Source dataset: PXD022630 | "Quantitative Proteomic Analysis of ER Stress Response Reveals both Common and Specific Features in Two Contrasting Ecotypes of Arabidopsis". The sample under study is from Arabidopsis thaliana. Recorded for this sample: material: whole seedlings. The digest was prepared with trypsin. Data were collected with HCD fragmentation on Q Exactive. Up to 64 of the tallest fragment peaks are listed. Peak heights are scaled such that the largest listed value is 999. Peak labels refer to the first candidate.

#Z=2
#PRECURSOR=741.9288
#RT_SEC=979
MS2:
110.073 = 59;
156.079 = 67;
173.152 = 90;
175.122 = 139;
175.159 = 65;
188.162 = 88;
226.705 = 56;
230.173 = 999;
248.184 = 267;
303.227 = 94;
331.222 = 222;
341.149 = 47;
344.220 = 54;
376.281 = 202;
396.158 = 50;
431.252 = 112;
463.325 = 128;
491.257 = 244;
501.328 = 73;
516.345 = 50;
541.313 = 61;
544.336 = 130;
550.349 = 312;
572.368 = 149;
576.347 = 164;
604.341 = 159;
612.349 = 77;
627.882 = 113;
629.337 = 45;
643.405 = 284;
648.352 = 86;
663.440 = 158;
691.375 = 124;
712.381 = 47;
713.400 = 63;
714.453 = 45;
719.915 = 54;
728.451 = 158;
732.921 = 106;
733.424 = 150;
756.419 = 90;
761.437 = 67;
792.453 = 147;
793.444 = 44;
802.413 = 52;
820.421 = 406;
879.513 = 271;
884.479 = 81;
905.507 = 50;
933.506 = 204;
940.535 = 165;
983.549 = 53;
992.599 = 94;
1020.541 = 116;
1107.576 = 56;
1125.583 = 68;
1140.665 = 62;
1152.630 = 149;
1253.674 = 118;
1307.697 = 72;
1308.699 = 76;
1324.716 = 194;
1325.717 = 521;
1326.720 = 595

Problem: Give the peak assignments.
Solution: 376.281 (y1); 550.349 (y3); 663.440 (y4); 879.513 (y6); 992.599 (y7); 1152.630 (y8); 331.222 (b1); 491.257 (b2); 604.341 (b3); 691.375 (b4); 820.421 (b5); 933.506 (b6); 1020.541 (b7); 1107.576 (b8); 431.252 (y6-H2O²⁺); 802.413 (b5-H2O); 303.227 (a1); 576.347 (a3); 905.507 (a6); 732.921 (precursor-H2O²⁺); 230.173 (tag ion); 733.424 (precursor-H2O²⁺ isotope)

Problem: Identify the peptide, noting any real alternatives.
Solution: [+229.1629]-TC[+57.0215]ISEISSK[+229.1629] (almost certain)